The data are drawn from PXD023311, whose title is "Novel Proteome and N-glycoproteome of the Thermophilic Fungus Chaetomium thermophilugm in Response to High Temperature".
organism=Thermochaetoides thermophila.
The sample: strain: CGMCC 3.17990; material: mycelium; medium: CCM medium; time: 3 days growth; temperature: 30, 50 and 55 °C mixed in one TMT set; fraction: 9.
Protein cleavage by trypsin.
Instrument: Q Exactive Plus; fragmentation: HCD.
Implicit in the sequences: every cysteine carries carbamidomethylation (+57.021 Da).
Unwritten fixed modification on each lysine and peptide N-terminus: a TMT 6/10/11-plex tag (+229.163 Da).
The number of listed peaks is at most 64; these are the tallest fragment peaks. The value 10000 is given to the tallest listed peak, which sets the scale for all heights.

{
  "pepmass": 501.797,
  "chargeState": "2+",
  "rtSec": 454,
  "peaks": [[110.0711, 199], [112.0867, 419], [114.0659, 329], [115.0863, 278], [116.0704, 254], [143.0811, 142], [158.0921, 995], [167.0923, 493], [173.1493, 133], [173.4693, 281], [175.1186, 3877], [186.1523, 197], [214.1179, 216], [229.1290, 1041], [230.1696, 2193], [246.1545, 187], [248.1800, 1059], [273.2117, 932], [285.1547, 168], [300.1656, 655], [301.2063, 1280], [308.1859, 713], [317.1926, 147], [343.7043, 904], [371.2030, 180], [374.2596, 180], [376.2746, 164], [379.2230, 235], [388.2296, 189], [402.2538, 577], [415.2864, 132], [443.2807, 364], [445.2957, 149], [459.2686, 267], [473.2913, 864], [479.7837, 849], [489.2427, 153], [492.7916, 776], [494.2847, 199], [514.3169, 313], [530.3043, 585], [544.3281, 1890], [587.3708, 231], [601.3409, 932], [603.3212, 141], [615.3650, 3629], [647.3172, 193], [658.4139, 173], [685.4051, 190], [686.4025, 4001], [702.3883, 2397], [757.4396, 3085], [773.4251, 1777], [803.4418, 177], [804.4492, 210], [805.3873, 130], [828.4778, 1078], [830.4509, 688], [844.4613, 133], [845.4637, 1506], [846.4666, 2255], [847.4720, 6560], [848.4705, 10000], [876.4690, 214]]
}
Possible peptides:
1. ATAAAAAAR - very high, 99%
Modifications: only the fixed ones; Molecular formula: C39[13C]4H76N13[15N]O13; Explained intensity: 52%; Residues whose order the peaks leave open: none
Annotated peaks: 686.40 [b6] | 175.12 [y1] | 615.37 [b5] | 757.44 [b7] | 702.39 [y8] | 230.17 [cleaved tag] | 544.33 [b4] | 301.21 [b1] | 828.48 [b8] | 229.13 [y2-NH3] | 158.09 [y1-NH3] | 601.34 [y7] | 273.21 [a1] | 473.29 [b3] | 492.79 [precursor-H2O++] | 300.17 [y3-NH3] | 530.30 [y6] | 402.25 [b2] | 112.09 [R-NH3 immonium] | 115.09 [internal AA-CO] | 459.27 [y5] | 587.37 [a5] | 214.12 [internal AAA] | 388.23 [y4] | 246.15 [y2] | 371.20 [y4-NH3] | 374.26 [a2] | 285.15 [internal AAAA] | 445.30 [a3] | 317.19 [y3] | 143.08 [internal AA]